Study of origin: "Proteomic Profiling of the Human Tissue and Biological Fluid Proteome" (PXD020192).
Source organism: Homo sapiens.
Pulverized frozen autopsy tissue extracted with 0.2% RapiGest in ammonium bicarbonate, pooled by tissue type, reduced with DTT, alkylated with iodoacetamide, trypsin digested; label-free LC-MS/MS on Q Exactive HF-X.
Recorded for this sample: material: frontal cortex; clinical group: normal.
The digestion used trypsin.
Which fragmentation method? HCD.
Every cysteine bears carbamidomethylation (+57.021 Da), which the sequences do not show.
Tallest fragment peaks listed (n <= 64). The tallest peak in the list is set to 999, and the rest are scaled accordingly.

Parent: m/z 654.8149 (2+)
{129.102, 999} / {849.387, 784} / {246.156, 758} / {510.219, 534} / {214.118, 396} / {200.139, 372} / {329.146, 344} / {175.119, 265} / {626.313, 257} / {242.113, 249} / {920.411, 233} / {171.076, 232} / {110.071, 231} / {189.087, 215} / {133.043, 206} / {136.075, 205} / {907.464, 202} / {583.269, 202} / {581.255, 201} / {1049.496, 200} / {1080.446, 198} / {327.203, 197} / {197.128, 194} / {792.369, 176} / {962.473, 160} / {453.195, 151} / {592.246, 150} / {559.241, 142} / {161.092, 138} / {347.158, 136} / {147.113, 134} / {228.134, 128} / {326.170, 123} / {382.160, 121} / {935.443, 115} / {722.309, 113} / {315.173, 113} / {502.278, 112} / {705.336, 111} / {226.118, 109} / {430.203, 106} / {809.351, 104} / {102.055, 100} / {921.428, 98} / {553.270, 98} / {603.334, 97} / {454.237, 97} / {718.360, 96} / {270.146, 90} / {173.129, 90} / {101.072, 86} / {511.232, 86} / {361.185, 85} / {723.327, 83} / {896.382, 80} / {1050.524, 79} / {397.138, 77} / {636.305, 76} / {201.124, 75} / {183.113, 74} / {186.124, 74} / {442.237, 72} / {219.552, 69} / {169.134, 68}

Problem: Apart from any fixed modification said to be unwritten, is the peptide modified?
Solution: No modification to report.

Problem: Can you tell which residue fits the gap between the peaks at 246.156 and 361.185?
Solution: That is a gap of 115.029, so it matches aspartate (D) (residue mass 115.027).

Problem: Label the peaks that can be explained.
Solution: 133.043 = imm. C(cam), 161.092 = a(2), 171.076 = b(2)-H2O, 175.119 = y(1), 189.087 = b(2), 242.113 = b(3)-H2O, 246.156 = y(2), 329.146 = b(4)-H2O, 347.158 = b(4), 361.185 = y(3), 442.237 = b(5)-H2O, 592.246 = y(5), 705.336 = y(6), 792.369 = y(7), 849.387 = y(8), 962.473 = y(9), 1049.496 = y(10)

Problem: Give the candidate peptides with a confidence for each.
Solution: TSASIGSLCADAR (0.99)

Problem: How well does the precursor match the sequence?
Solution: With a calculated m/z of 654.8143, the error comes to +1.0 ppm.

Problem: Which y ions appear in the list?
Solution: y1, y2, y3, y5, y6, y7, y8, y9 and y10.

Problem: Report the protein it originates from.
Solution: Myelin proteolipid protein (PLP1, P60201), residues 193 to 205.

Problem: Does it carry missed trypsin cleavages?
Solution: None.